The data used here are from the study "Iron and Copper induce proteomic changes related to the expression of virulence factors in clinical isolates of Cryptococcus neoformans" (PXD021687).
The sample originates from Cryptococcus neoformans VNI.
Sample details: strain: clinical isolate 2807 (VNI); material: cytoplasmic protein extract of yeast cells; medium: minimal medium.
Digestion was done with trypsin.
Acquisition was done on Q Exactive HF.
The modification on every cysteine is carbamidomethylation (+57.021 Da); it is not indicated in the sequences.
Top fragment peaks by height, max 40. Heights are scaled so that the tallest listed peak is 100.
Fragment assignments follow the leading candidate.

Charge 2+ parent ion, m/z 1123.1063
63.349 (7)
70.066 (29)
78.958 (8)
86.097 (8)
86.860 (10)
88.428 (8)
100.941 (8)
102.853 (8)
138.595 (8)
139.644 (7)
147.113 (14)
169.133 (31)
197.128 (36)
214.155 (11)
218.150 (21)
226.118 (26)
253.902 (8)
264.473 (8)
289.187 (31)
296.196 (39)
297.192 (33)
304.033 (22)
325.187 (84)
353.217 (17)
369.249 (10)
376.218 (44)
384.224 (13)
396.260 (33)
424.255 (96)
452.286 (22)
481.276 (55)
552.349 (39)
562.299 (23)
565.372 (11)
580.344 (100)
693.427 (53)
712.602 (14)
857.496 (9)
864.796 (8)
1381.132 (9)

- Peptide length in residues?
  21 residues long.

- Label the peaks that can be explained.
  147.11 (y1 +K) | 218.15 (y2 +A) | 289.19 (y3 +A) | 376.22 (y4 +S) | 562.30 (y5 +W) | 226.12 (b3 +GAP) | 325.19 (b4 +V) | 424.26 (b5 +V) | 481.28 (b6 +G) | 580.34 (b7 +V) | 693.43 (b8 +I) | 297.19 (a4) | 396.26 (a5) | 552.35 (a7) | 169.13 (int. PV-CO) | 197.13 (int. PV) | 296.20 (int. PVV) | 353.22 (int. PVVG) | 369.25 (int. VGVI) | 452.29 (int. PVVGV) | 565.37 (int. PVVGVI) | 70.07 (P immonium) | 86.10 (L/I immonium)

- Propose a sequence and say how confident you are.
  GAPVVGVIYNPFLDQLWSAAK (0.99)

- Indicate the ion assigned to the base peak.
  The peak at m/z 580.344 comes from b7, that is, the first 7 residues (GAPVVGV), charge 1+.

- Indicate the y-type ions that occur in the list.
  y1, y2, y3, y4 and y5.